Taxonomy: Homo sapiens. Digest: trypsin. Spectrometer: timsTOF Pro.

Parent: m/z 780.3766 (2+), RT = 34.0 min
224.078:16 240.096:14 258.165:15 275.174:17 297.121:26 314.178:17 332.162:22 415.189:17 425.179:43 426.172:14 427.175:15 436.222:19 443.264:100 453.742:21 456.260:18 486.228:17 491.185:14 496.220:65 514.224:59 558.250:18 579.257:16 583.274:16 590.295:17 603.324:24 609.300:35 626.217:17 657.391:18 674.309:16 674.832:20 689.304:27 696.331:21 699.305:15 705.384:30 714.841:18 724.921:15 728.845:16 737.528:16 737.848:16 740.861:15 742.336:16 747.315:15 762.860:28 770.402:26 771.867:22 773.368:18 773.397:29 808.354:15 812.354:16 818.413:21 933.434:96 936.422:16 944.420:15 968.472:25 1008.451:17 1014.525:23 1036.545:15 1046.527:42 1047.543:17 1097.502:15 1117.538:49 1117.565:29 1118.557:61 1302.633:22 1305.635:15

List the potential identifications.
EQGQAIDDLM(ox)PAQK (0.99)

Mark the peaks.
240.10: b(2)-H2O, 275.17: y(2), 297.12: b(3)-H2O, 425.18: b(4)-H2O, 443.26: y(4), 491.19: DDLM(ox) internal, 496.22: b(5)-H2O, 514.22: b(5), 590.30: y(5), 609.30: b(6)-H2O, 742.34: b(7), 771.87: parent-NH3++, 818.41: y(7), 933.43: y(8), 1046.53: y(9), 1117.57: y(10), 1302.63: y(12)

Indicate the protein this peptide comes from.
Creatine kinase B-type (CKB, P12277), residues 368 to 381.